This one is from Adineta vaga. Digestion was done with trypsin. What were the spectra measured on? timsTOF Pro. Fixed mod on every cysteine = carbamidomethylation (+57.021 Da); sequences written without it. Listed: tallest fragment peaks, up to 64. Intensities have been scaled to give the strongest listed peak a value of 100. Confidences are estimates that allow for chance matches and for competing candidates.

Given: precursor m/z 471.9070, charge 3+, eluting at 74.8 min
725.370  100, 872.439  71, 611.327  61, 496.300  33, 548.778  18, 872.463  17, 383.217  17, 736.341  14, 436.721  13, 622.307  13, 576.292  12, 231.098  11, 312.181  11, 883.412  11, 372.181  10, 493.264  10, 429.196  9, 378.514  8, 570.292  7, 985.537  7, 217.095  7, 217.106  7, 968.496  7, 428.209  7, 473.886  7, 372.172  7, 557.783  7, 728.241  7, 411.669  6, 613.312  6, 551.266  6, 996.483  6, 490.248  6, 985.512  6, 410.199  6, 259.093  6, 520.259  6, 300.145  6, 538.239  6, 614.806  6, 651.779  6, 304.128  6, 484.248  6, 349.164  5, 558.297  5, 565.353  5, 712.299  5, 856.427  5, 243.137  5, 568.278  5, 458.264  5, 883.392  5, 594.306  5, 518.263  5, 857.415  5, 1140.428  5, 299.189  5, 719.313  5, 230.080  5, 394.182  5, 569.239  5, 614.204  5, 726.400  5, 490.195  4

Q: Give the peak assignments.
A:
312.181: y2
383.217: y3
496.300: y4
611.327: y5
725.370: y6
872.439: y7
436.721: y7 2+
985.512: y8
493.264: y8 2+
557.783: y9 2+
622.307: y10 2+
429.196: b4
594.306: y5-NH3
428.209: y7-NH3 2+
968.496: y8-NH3
548.778: y9-H2O 2+
231.098: int. EE-CO
259.093: int. EE

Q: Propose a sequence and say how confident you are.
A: GIEELFNDLAHR
Probability: 0.99

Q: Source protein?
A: Ras-related protein Rab-21 (IZO911_LOCUS40775, A0A815MT81, Adineta steineri), residues 155 to 166; number of other genes with the same peptide: 4.